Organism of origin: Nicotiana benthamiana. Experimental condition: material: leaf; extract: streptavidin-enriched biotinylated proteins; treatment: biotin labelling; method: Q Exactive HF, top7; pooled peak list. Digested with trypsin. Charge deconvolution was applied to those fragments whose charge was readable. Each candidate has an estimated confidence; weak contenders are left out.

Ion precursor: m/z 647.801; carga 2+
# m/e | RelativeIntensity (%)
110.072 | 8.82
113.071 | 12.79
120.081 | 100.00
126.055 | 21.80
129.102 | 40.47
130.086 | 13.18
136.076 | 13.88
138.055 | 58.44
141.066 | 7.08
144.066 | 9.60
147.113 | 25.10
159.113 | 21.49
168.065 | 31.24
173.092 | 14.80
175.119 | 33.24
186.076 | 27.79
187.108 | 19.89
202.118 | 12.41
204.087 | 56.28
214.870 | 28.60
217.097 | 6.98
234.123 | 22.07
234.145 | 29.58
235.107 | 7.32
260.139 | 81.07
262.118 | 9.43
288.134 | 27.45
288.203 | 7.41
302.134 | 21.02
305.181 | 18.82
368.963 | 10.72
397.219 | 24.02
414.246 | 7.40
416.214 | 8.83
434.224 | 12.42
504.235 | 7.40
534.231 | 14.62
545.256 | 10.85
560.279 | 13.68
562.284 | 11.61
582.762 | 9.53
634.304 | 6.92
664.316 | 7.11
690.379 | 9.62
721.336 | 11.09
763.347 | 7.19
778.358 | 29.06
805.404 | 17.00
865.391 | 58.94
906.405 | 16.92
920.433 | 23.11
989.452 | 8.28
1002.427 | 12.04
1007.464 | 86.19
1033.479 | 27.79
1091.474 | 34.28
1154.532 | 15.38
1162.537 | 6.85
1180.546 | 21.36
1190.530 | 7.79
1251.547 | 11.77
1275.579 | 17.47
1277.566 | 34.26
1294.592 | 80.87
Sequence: [+26.0157]-NFSDDKQEASK, probability 0.85; or something else, probability 0.15
Calculated mass: 1293.5837 Da; Cleavages seen: 10 of 10; Order not fixed by the main ion series: none
Identified fragments:
imm. F: 120.081
y9: 1007.464
a2: 260.139
precursor: 1294.592
y1-H2O: 129.102
y2: 234.145
b2: 288.134
y1: 147.113
y8: 920.433
y3: 305.181
y7: 805.404
y10: 1154.532
y1-NH3: 130.086
a1: 113.071
y4: 434.224
y5: 562.284
y5-NH3: 545.256
y6: 690.379
y4-H2O: 416.214
y9-H2O: 989.452
y9^2: 504.235
b1: 141.066